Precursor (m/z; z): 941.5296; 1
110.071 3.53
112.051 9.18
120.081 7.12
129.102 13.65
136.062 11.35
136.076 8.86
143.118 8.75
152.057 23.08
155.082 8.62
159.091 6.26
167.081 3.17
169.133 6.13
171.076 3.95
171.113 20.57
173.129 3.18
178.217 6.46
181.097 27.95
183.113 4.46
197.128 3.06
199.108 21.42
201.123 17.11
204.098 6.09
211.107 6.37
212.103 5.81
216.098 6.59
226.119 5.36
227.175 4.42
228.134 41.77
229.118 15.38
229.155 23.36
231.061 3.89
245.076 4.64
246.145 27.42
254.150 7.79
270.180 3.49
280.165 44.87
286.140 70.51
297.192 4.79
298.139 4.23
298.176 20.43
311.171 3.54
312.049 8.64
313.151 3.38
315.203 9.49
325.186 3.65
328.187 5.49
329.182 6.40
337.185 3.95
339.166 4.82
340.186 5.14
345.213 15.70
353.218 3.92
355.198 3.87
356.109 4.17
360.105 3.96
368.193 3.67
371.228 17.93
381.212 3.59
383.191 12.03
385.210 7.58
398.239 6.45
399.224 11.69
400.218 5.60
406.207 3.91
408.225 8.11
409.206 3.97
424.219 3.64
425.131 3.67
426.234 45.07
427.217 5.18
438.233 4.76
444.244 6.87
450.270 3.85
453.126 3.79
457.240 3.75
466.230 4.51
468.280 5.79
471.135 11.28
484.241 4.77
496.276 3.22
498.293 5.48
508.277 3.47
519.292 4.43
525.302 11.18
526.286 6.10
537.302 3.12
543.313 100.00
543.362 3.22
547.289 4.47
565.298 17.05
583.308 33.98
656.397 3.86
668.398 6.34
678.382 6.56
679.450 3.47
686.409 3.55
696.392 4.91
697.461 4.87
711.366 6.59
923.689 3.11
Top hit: GLDIPTVQV (0.99)
Mods: none; Formula: C42H72N10O14; Bonds covered: 6 of 8; Observed mass: 940.522 Da
Ion assignments:
  543.313 y5
  286.140 b3
  426.234 internal-PTVQ
  280.165 internal-PTV-H2O
  228.134 y2-H2O
  246.145 y2
  171.113 b2
  298.176 internal-PTV
  371.228 a4
  345.213 y3
  399.224 b4
  525.302 y5-H2O
  143.118 a2
  678.382 b7-H2O
  329.182 internal-TVQ
  668.398 a7
  526.286 y5-NH3
  468.280 a5
  427.217 internal-DIPT
  696.392 b7
  656.397 y6
  381.212 b4-H2O
  311.171 internal-TVQ-H2O
  496.276 b5

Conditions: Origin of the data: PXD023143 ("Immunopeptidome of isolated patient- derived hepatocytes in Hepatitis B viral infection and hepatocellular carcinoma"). Derived from Homo sapiens. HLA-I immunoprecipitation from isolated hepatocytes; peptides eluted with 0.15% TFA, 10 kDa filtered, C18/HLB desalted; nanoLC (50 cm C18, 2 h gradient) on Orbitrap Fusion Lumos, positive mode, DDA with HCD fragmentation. Experimental condition: extract: HLA-I bound peptides (immunoprecipitation). Take into account that no protease digestion was applied to these peptides. Instrument = Orbitrap Fusion Lumos; fragmentation = HCD.